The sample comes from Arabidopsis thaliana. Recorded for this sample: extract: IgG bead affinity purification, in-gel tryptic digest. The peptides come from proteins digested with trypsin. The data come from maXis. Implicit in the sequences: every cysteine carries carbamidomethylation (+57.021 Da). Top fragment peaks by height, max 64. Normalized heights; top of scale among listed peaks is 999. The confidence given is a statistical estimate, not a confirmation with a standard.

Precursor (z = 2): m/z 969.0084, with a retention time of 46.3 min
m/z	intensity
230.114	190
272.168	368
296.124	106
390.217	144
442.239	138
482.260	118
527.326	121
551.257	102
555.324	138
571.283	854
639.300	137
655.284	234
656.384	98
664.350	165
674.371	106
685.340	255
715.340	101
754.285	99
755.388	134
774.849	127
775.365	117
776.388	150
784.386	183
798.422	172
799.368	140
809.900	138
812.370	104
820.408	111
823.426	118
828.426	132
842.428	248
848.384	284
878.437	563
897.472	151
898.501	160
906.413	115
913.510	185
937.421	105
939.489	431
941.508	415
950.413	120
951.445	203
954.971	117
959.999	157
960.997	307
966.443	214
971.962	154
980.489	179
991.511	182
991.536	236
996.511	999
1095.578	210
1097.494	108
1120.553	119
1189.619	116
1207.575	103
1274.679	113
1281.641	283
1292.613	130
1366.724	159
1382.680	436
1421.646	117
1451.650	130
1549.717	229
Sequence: ILAAWTDAVGPTGLPSDPR
Conf.: confident
Mods: none
Elemental formula: C87H137N23O27
Calculated monoisotopic mass: 1936.0054 Da
Precursor error: -1.6 ppm
Explained intensity: 41%
Bond coverage: 9 of 18
Protein match: Subtilisin-like protease SBT1.6 (SBT1.6, O49607)
Protein positions: 509-527
Precursor neutral mass: 1936.002 Da
Termini: one end was not made by the enzyme
Order not shown by the fragments: I1-A3, A4-W5, D7-A8, T12-L14, P15-D17, P18-R19
Labelled peaks: 272.168 -> y2 +PR | 571.283 -> y5 +PSD | 939.489 -> y9 | 996.511 -> y10 +G | 1281.641 -> y13 +DAV | 1382.680 -> y14 +T | 820.408 -> y16++ +AW | 555.324 -> b5 | 656.384 -> b6 +T | 842.428 -> b8 +DA | 941.508 -> b9 +V | 1095.578 -> b11 +GP | 1366.724 -> b14 +TGL | 776.388 -> y15-NH3++ | 913.510 -> a9 | 959.999 -> p-H2O++